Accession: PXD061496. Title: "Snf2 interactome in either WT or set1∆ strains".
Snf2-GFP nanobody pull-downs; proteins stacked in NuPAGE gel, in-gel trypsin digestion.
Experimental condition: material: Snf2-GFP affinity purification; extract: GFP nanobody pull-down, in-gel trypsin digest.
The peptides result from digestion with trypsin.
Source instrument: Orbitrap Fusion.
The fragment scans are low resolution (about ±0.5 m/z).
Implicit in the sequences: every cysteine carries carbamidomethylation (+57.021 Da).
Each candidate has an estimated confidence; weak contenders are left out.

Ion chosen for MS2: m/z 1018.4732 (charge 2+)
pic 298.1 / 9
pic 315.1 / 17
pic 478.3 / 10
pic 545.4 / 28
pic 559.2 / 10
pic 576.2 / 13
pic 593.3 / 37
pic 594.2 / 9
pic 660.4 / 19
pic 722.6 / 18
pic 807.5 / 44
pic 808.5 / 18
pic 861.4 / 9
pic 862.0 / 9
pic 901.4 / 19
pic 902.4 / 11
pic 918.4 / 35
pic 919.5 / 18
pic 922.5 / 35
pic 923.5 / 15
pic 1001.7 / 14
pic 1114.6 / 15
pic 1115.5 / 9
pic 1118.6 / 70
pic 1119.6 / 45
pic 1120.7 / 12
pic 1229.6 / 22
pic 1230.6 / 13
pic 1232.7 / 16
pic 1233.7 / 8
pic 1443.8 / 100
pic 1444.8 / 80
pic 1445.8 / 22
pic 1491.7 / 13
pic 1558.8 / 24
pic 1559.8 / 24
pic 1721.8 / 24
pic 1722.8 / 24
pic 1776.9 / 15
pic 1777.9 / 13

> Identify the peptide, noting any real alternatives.
WQYDPNNPVDFDGLDIK
Conf.: 99%
Could also be: nothing close

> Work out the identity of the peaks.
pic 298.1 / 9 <b(2)-NH3+>
pic 315.1 / 17 <b(2)+>
pic 478.3 / 10 <b(3)+>
pic 545.4 / 28 <y(5)+>
pic 559.2 / 10 <none>
pic 576.2 / 13 <b(4)-NH3+>
pic 593.3 / 37 <b(4)+>
pic 594.2 / 9 <b(4)+ M+1>
pic 660.4 / 19 <y(6)+>
pic 722.6 / 18 <y(13)++>
pic 807.5 / 44 <y(7)+>
pic 808.5 / 18 <y(7)+ M+1>
pic 861.4 / 9 <y(15)++>
pic 862.0 / 9 <none>
pic 901.4 / 19 <b(7)-NH3+>
pic 902.4 / 11 <b(7)-NH3+ M+1>
pic 918.4 / 35 <b(7)+>
pic 919.5 / 18 <b(7)+ M+1>
pic 922.5 / 35 <y(8)+>
pic 923.5 / 15 <y(8)+ M+1>
pic 1001.7 / 14 <none>
pic 1114.6 / 15 <b(9)+>
pic 1115.5 / 9 <b(9)+ M+1>
pic 1118.6 / 70 <y(10)+>
pic 1119.6 / 45 <y(10)+ M+1>
pic 1120.7 / 12 <none>
pic 1229.6 / 22 <b(10)+>
pic 1230.6 / 13 <b(10)+ M+1>
pic 1232.7 / 16 <y(11)+>
pic 1233.7 / 8 <y(11)+ M+1>
pic 1443.8 / 100 <y(13)+>
pic 1444.8 / 80 <y(13)+ M+1>
pic 1445.8 / 22 <none>
pic 1491.7 / 13 <b(12)+>
pic 1558.8 / 24 <y(14)+>
pic 1559.8 / 24 <y(14)+ M+1>
pic 1721.8 / 24 <y(15)+>
pic 1722.8 / 24 <y(15)+ M+1>
pic 1776.9 / 15 <b(15)+>
pic 1777.9 / 13 <b(15)+ M+1>

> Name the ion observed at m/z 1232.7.
The signal at m/z 1232.7 corresponds to y(11)+, namely the last 11 residues (NPVDFDGLDIK), charge 1+.

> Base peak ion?
m/z 1443.8 is labelled y(13)+, which refers to the last 13 residues (PNNPVDFDGLDIK), charge 1+.

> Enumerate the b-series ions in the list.
b2, b3, b4, b7, b9, b10, b12 and b15.

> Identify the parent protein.
Transcription regulatory protein SNF12 (SNF12, P53628), residues 268 to 284.